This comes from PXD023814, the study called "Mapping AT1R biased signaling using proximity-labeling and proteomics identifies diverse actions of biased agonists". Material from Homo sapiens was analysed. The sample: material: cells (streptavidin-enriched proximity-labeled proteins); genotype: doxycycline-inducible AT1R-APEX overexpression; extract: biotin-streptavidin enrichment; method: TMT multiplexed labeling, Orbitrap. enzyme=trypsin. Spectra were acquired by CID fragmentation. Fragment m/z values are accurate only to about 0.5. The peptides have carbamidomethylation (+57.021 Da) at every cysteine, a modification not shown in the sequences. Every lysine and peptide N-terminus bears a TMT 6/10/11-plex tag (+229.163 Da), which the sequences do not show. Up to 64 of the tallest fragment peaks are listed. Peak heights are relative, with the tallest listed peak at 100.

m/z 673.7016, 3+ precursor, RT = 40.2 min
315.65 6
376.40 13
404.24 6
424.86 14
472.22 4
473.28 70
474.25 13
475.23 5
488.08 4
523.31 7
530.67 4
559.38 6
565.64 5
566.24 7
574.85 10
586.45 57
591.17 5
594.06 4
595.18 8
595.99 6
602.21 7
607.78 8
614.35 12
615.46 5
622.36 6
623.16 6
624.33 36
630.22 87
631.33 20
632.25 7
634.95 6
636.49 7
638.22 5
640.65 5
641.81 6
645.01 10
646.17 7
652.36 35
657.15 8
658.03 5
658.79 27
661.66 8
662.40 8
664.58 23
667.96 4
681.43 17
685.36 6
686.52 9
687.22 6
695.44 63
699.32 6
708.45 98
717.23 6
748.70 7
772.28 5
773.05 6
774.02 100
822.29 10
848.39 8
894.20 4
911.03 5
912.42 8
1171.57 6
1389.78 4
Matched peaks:
ion	m/z
y1	376.40
y2	473.28
y2 isotope	474.25
b8 2+	574.85
y3	586.45
y10 2+	622.36
b9 2+	624.33
b10-H2O 2+	658.79
b11-H2O 2+	708.45
b12 2+	774.02
b13 2+ or y13-H2O 2+	822.29
Top candidate: QEECAETAVSVIPK
Conf.: 90%
Molecular formula: C81[13C]8H149N19[15N]2O29S | Monoisotopic mass: 2018.0760 Da | Mass error: +3.5 ppm | Cleavages seen: 6 of 13 | From protein: Disks large-associated protein 5 (DLGAP5, Q15398) | Organism: Homo sapiens | Measured neutral mass: 2018.083 Da